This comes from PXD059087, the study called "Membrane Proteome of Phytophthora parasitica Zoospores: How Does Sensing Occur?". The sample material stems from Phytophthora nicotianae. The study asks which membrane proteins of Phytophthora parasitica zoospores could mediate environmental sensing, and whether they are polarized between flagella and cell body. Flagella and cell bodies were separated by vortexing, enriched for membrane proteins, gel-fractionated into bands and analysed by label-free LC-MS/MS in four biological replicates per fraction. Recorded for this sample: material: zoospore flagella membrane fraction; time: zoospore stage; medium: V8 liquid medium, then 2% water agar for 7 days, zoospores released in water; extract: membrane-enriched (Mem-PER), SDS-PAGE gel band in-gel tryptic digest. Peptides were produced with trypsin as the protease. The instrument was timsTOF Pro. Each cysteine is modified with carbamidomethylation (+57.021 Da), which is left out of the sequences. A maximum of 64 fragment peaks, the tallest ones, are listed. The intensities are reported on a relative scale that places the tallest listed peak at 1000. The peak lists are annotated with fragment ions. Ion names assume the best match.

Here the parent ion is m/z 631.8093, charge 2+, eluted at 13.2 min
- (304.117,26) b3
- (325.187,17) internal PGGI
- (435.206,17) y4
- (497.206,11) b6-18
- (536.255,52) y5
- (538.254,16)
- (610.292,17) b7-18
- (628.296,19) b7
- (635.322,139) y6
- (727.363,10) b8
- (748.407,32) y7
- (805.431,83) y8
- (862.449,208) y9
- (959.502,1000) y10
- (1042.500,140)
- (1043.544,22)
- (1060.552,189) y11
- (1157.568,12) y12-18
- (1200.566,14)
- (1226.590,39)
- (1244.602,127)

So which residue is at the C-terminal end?
The residue is lysine (K).

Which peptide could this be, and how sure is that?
{"SDTPGGIVTCGAK": "99%"}

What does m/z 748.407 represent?
m/z 748.407 is labelled y7, which refers to the last 7 residues (IVTCGAK), charge 1+.

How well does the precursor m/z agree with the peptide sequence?
Theoretical m/z = 631.8059, thus error = +5.4 ppm.